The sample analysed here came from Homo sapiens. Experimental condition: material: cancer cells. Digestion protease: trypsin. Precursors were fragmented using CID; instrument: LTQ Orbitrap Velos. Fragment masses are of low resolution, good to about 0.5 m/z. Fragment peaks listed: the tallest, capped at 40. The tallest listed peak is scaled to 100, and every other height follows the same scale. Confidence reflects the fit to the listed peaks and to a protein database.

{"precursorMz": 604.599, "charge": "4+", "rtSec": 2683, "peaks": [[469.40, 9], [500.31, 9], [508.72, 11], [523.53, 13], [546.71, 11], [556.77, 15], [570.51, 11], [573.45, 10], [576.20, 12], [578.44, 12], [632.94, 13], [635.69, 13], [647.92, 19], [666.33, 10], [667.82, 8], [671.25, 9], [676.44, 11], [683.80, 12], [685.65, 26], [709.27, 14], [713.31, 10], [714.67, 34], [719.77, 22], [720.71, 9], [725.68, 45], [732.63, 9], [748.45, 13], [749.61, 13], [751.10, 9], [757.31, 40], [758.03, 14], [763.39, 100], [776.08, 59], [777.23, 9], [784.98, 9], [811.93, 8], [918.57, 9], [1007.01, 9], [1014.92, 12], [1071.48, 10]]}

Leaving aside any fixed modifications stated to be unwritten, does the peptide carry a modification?
None.

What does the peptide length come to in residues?
Its length is 21 residues.

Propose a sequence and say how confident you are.
KLYDIDVAKVNTLIRPDGEKK 99%

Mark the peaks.
556.77 (y15^3), 573.45 (b10^2), 576.20 (y5), 635.69 (y11^2), 685.65 (y12^2), 714.67 (b19^3), 725.68 (y19^3), 748.45 (b6), 757.31 (b20^3), 763.39 (y20^3), 776.08 (y14-H2O^2), 784.98 (y14^2 or b14-H2O^2), 918.57 (b8), 1071.48 (b19^2)

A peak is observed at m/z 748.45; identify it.
Peak at m/z 748.45, assigned b6: the first 6 residues (KLYDID), charge 1+.